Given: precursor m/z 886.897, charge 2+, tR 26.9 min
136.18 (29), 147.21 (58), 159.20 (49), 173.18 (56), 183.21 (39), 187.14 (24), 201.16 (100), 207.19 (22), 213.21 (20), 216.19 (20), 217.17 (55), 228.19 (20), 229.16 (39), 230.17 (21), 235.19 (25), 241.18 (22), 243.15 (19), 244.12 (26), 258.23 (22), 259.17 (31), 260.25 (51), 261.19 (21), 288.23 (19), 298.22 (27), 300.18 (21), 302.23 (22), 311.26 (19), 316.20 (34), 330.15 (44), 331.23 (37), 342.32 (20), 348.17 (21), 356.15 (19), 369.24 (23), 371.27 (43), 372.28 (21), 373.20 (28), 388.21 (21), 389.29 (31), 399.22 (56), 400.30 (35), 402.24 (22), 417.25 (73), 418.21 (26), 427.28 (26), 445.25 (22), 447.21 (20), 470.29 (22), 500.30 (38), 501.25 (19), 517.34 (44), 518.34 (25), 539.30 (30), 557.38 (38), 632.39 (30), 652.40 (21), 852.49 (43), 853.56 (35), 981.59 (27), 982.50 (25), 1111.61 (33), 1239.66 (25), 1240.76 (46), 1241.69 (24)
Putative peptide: EAFSVEEEGYDQEIK (99%)
Theoretical neutral mass: 1771.7788 Da
Matched intensity: 35%
Backbone bonds with an ion: 10 of 14
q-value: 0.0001
Organism: Apis mellifera
Neutral mass: 1771.779 Da
Marked peaks:
m/z 147.21: y1
m/z 260.25: y2
m/z 389.29: y3
m/z 517.34: y4
m/z 632.39: y5
m/z 852.49: y7
m/z 981.59: y8
m/z 1239.66: y10
m/z 201.16: b2
m/z 348.17: b3
m/z 243.15: y2-NH3
m/z 183.21: b2-H2O
m/z 330.15: b3-H2O
m/z 417.25: b4-H2O
m/z 173.18: a2
m/z 136.18: Y immonium
m/z 418.21: b4-H2O isotope

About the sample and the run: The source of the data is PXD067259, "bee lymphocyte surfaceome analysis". organism=Apis mellifera. Hemolymph hemocytes pelleted, washed with EDTA-DPBS or EDTA-ABC, cell-surface shaving with trypsin 1 h at 37°C, supernatant further digested 16 h, Omix tip cleanup; nano LC (uPAC column) on Orbitrap Exploris 240, 60 min DDA shotgun. Sample details: material: hemocytes; extract: cell-surface tryptic shaving peptides. The peptides result from digestion with trypsin. Spectra were acquired by HCD fragmentation; the instrument was Orbitrap Exploris 240. Fragment m/z values are accurate only to about 0.5.